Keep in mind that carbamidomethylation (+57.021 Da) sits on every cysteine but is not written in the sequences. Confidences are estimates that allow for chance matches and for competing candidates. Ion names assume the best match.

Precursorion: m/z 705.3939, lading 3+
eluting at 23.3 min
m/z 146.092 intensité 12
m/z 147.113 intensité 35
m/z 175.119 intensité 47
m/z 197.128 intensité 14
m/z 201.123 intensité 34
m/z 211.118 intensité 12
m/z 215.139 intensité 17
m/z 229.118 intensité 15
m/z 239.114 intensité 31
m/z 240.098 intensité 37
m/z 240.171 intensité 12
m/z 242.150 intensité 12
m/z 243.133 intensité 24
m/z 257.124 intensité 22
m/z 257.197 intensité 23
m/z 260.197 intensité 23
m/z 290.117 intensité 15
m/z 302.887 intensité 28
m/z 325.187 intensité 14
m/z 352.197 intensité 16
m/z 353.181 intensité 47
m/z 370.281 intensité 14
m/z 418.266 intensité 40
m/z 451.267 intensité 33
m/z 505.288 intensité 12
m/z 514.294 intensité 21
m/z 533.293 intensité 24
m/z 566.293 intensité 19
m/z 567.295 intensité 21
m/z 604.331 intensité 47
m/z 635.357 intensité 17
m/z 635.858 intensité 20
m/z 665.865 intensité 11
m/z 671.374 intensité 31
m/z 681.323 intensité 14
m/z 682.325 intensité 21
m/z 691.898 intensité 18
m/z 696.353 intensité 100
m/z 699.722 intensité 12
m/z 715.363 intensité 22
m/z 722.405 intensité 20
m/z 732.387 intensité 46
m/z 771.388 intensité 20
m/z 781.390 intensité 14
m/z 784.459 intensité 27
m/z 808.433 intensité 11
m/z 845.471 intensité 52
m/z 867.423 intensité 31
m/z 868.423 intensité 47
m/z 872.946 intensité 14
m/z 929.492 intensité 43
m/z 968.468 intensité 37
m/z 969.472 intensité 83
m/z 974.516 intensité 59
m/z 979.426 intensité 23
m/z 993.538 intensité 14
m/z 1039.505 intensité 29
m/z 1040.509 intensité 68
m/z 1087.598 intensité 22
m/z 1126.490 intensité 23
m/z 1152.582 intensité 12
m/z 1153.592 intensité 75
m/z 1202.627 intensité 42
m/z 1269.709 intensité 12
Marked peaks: [(147.113, "y1+ +K"), (260.197, "y2+ +I"), (418.266, "y4+ +SA"), (533.293, "y5+ +D"), (604.331, "y6+ +A"), (732.387, "y7+ +Q"), (845.471, "y8+ +L"), (974.516, "y9+ +E"), (1087.598, "y10+ +L"), (1202.627, "y11+ +D"), (665.865, "y12++ +K"), (722.405, "y13++ +L"), (808.433, "y15++ +GD"), (872.946, "y16++ +E"), (929.492, "y17++ +L"), (993.538, "y18++ +K"), (257.197, "b2+ +KK"), (370.281, "b3+ +L"), (671.374, "b6+ +EGD"), (784.459, "b7+ +L"), (514.294, "b9++ +KD"), (1269.709, "b11+ +LE"), (635.357, "b11++"), (691.898, "b12++ +L"), (201.123, "y4-NH3++"), (715.363, "y7-NH3+"), (240.171, "b2-NH3+"), (505.288, "b9-H2O++"), (699.722, "precursor-NH3+++"), (215.139, "internal-LE-CO"), (229.118, "internal-DL"), (242.150, "internal-LQ"), (243.133, "internal-LE"), (635.858, "b11++ isotope")]
Candidates: {"KKLEGDLKDLELQADSAIK": "99%"}
Modifications: none | Formula: C92H160N24O32 | Theoretical neutral mass: 2113.1630 Da | Error: -1.5 ppm | Explained intensity: 47% | Bonds covered: 16 of 18 | Protein: Myosin-11 (Myh11, O08638)

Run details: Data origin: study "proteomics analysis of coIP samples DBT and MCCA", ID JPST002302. organism=Mus musculus. The sample: treatment: IgG control pull-down. Protease: trypsin. Fragmentation by HCD; spectra measured on Q Exactive.